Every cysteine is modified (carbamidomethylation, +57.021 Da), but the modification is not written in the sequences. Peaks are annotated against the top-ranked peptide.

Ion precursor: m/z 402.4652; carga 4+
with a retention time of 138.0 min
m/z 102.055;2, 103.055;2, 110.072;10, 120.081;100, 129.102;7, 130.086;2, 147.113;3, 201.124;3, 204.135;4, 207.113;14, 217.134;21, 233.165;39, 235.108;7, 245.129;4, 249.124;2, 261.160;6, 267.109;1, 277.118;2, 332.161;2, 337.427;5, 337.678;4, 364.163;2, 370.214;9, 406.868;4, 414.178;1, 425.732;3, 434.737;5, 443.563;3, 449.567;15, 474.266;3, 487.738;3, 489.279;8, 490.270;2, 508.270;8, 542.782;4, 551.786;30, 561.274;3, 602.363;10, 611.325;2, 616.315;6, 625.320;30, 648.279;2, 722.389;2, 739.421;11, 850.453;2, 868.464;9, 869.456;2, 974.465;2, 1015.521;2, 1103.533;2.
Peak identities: y1 (147.113); y2 (204.135); y4 (489.279); y5 (602.363); y6 (739.421); y6²⁺ (370.214); y7 (868.464); y7²⁺ (434.737); y8²⁺ (508.270); y9²⁺ (551.786); y10²⁺ (625.320); y11³⁺ (449.567); y11⁴⁺ (337.427); b2 (261.160); y1-H2O (129.102); y1-NH3 (130.086); y6-NH3 (722.389); y7-H2O (850.453); y7-H2O²⁺ (425.732); y9-H2O²⁺ (542.782); y10-H2O²⁺ (616.315); a2 (233.165); internal FS-CO (207.113); internal PF-CO (217.134); internal FS (235.108); internal PF (245.129); internal FE-CO (249.124); internal EH (267.109); internal FE (277.118); internal PFS (332.161); internal FEH (414.178); immonium E (102.055); immonium H (110.072); immonium F (120.081); y11⁴⁺ isotope (337.678)
Assignment: FLPFSFEHIREGK
Chance of being right: 99%
PTMs: none
Molecular formula: C77H111N19O19
Error: +0.8 ppm
Share of listed intensity explained: 91%
Cleavages seen: 10 of 12
Source protein: V-type proton ATPase 116 kDa subunit a 1 (ATP6V0A1, Q93050)
Residues: 822-834
Protein's organism: Homo sapiens
Measured neutral mass: 1605.832 Da
Order not shown by the fragments: F1-L2, R10-E11

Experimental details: Species of origin: Homo sapiens. Sample conditions: method: Q Exactive, LC-MS/MS. Enzyme used for proteolysis: trypsin. Fragmentation = HCD.